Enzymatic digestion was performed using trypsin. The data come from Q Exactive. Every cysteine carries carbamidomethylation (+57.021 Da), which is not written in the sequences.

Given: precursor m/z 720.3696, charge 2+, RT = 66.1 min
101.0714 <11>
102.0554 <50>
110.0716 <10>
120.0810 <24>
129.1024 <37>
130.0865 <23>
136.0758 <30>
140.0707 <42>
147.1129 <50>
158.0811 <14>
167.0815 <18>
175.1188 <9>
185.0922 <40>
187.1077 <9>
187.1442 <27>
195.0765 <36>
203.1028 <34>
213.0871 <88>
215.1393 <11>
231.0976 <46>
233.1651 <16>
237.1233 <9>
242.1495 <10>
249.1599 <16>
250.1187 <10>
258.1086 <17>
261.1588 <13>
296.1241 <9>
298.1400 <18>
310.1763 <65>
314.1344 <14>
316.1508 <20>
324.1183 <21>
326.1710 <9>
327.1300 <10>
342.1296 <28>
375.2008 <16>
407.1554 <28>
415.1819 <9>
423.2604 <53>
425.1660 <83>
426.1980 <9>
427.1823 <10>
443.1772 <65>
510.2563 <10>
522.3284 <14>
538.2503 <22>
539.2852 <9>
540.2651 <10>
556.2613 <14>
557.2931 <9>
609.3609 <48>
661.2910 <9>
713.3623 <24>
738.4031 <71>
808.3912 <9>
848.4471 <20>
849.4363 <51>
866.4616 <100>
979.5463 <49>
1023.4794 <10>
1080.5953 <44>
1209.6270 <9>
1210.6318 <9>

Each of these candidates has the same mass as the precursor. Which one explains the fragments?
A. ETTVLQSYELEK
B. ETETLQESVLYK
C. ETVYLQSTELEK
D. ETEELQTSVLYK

Answer: B, ETETLQESVLYK.

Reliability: 0.99
Fragment ions: immonium Q at 101.07, a1 at 102.06, y1-18 at 129.10, y1-17 at 130.09, immonium Y at 136.08, y1 at 147.11, SV internal at 187.11, TL-28 internal at 187.14, a2 at 203.10, b2-18 at 213.09, TL internal at 215.14, b2 at 231.10, LQ internal at 242.15, QE internal at 258.11, ESV-18 internal at 298.14, y2 at 310.18, ESV internal at 316.15, b3-18 at 342.13, y3 at 423.26, b4-18 at 443.18, y4 at 522.33, b5-18 at 556.26, y5 at 609.36, y6 at 738.40, y7-18 at 848.45, y7-17 at 849.44, y7 at 866.46, y8 at 979.55, y9 at 1080.60, y10 at 1209.63, y10 M+1 at 1210.63